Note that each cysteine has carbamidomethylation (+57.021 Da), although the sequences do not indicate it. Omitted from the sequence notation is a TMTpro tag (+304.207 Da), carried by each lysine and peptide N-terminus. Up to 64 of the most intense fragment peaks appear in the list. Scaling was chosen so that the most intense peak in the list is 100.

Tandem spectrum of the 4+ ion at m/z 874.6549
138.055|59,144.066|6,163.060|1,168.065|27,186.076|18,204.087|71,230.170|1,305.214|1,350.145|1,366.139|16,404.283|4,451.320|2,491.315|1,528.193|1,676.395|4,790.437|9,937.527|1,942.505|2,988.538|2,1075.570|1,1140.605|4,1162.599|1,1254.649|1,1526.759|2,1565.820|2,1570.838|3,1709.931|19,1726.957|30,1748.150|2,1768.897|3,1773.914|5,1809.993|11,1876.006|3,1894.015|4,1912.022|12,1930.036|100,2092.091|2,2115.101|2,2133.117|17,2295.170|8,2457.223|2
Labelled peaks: {"y1 +K": 451.320, "y6": 937.527, "b1 +V": 404.283, "b2 +S": 491.315, "b4 +GQ": 676.395, "b5 +N": 790.437, "b7 +PT": 988.538, "b8 +S": 1075.570, "b9 +S": 1162.599, "HexNAc fragment oxonium": 138.055, "HexNAc fragment oxonium": 144.066, "HexNAc-2H2O oxonium": 168.065, "HexNAc-H2O oxonium": 186.076, "HexNAc oxonium": 204.087, "HexHexNAc oxonium": 366.139, "Hex2HexNAc oxonium": 528.193, "Y0": 1726.957, "Y1": 1930.036, "Y2": 2133.117, "Y3": 2295.170, "Y4": 2457.223, "tag ion": 305.214}
Proposed peptide: VSGQNPTSSNK carrying about 1769 Da of N-glycan of unsettled composition
Match confidence: fairly confident

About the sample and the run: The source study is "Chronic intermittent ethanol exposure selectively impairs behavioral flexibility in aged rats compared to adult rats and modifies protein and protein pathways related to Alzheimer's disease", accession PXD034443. Derived from Rattus norvegicus. The digestion used trypsin. Which instrument? Q Exactive HF.